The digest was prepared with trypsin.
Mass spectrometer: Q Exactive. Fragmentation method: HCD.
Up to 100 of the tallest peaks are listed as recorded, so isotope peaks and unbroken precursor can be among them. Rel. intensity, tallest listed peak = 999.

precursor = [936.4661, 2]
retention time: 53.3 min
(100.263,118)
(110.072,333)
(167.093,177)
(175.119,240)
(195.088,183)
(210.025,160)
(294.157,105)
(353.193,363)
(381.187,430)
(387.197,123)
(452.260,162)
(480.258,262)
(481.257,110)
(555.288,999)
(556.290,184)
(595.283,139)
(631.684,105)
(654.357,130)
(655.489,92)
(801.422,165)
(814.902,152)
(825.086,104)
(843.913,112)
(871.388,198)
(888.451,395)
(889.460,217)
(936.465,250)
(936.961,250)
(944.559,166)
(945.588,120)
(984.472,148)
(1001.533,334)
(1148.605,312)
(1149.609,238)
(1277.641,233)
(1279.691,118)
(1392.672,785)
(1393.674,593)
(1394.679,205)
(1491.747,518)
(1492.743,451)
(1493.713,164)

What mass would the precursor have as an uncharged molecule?
Take the m/z, subtract 1.00728, multiply what remains by 2, and you get 1870.918 Da.

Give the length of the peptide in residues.
Peptide length = 17 residues.

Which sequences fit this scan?
SVGHVDEFLSFVPAPDR (99%)

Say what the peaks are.
110.072: Imm-H
167.093: int GH-CO
175.119: y(1)
195.088: int GH
294.157: int VGH
353.193: a(4)
381.187: b(4)
387.197: y(3)
452.260: a(5)
480.258: b(5)
481.257: b(5) isotope
555.288: y(5)
556.290: y(5) isotope
595.283: b(6)
654.357: y(6)
801.422: y(7)
814.902: y(14)++
871.388: b(8)
888.451: y(8)
889.460: y(8) isotope
936.465: precursor++
936.961: precursor++ isotope
984.472: b(9)
1001.533: y(9)
1148.605: y(10)
1149.609: y(10) isotope
1277.641: y(11)
1392.672: y(12)
1393.674: y(12) isotope
1394.679: y(12) 2nd isotope
1491.747: y(13)
1492.743: y(13) isotope